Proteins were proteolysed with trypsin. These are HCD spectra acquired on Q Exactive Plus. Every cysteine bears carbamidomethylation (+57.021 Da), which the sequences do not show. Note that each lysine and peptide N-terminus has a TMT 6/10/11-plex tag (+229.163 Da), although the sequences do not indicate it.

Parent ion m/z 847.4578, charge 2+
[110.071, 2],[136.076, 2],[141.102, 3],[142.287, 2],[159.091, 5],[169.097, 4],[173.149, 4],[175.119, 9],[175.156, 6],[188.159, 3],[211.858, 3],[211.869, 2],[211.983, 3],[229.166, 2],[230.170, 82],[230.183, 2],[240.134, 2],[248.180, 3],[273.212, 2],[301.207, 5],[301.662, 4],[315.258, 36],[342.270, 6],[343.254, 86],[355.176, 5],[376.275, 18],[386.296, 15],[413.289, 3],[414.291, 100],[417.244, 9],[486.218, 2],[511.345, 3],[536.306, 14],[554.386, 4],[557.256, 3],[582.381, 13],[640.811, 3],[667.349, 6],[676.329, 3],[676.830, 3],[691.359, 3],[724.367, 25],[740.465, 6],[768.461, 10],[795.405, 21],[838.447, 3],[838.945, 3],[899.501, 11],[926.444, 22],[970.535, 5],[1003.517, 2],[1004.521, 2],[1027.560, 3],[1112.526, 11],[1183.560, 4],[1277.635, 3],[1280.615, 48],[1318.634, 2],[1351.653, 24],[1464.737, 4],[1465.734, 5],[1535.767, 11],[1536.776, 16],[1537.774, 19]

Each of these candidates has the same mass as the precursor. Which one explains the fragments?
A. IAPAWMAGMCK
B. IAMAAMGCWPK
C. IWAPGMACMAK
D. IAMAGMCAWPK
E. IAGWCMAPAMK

Answer: A

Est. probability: 99%
Marked peaks: 376.275 y1 | 536.306 y2 | 667.349 y3 | 724.367 y4 | 795.405 y5 | 926.444 y6 | 1112.526 y7 | 1183.560 y8 | 1280.615 y9 | 640.811 y9++ | 1351.653 y10 | 676.329 y10++ | 343.254 b1 | 414.291 b2 | 511.345 b3 | 582.381 b4 | 768.461 b5 | 899.501 b6 | 970.535 b7 | 1027.560 b8 | 1318.634 b10 | 315.258 a1 | 386.296 a2 | 554.386 a4 | 740.465 a5 | 838.447 prec-H2O++ | 838.945 prec-NH3++ | 141.102 internal-AP-CO | 169.097 internal-AP | 240.134 internal-APA | 355.176 internal-PAW | 486.218 internal-PAWM | 557.256 internal-PAWMA | 159.091 imm(W) | 230.170 intact tag | 676.830 y10++ M+1